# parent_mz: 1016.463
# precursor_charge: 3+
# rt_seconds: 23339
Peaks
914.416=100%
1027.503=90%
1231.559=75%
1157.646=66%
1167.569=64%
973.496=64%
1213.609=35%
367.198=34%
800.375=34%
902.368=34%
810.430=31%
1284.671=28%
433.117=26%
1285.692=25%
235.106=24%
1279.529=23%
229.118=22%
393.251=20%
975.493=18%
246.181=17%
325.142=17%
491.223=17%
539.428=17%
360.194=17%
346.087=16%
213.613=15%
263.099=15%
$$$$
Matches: {"LSDDDVEQLLSGVDDSQGM[Oxidation]INYEDFVK": "90%"}
Molecular formula: C129H199N31O52S; Monoisotopic mass: 3046.3601 Da; Intensity explained: 44%; Bond coverage: 7 of 26; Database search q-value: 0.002; From protein: EF-hand domain-containing protein (TRIADDRAFT_60842, B3S9B3); Stretches of unproven order: L1-Q8, L9-Q17, G18-M19, Y22-D24, V26-K27
Assignments: 246.181 = y2; 346.087 = DDD internal; 393.251 = y3; 433.117 = SDDD internal; 800.375 = y6; 902.368 = b8; 914.416 = y7; 1027.503 = y8; 1231.559 = y10

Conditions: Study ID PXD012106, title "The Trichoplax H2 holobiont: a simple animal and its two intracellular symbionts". The sample originates from Trichoplax sp. H2. Sample details: material: whole animals. Protease used: trypsin. Run on Q Exactive, fragmented with HCD.